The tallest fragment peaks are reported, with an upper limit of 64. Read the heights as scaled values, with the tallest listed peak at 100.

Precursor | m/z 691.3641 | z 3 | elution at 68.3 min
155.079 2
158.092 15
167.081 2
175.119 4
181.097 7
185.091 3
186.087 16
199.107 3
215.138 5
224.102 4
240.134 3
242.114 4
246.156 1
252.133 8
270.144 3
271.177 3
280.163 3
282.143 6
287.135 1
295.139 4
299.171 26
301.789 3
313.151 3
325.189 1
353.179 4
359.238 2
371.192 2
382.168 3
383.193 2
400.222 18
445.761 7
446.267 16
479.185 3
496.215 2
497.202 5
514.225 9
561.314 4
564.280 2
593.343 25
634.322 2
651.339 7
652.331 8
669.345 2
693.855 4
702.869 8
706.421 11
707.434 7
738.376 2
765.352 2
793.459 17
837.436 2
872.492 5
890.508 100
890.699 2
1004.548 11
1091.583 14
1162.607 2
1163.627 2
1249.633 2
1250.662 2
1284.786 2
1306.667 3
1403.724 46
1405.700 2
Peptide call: NALTPTAPGSASNPSLFSLAR
Posterior probability: 99%
PTMs: none
Theoretical neutral mass: 2071.0698 Da
Bonds covered: 17 of 20
From protein: CSN8/PSMD8/EIF3K domain-containing protein (SMACR_03534, A0A8S9A2V4)
Taxon: Sordaria macrospora
Peak identities:
- y1, 175.119
- y2, 246.156
- y3, 359.238
- y4, 446.267
- y5, 593.343
- y6, 706.421
- y7, 793.459
- y8, 890.508
- y8++, 445.761
- y9, 1004.548
- y10, 1091.583
- y11, 1162.607
- y12, 1249.633
- y13, 1306.667
- y14, 1403.724
- b2, 186.087
- b3, 299.171
- b4, 400.222
- b7, 669.345
- y8-H2O, 872.492
- y14-NH3++, 693.855
- b3-NH3, 282.143
- b4-NH3, 383.193
- b7-H2O, 651.339
- b7-NH3, 652.331
- a2, 158.092
- a3, 271.177
- int PS-H2O, 167.081
- int TP-H2O, 181.097
- int PS, 185.091
- int TP, 199.107
- int LT, 215.138
- int PGS-H2O, 224.102
- int PGS, 242.114
- int PTA-H2O, 252.133
- int PTA, 270.144
- int APGS, 313.151
- int TPTA, 371.192
- int PGSASN, 514.225

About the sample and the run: Organism(s): Sordaria macrospora. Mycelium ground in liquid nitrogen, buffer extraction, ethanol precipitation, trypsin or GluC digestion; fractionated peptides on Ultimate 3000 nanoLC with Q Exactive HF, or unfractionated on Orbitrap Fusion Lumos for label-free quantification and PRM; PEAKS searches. The sample: strain: R19027 (wild type); genotype: wild type; genome: PRJNA391581; material: mycelium; time: 7 days; medium: BMM liquid medium; method: trypsin digestion, pH 8. The protease here was trypsin.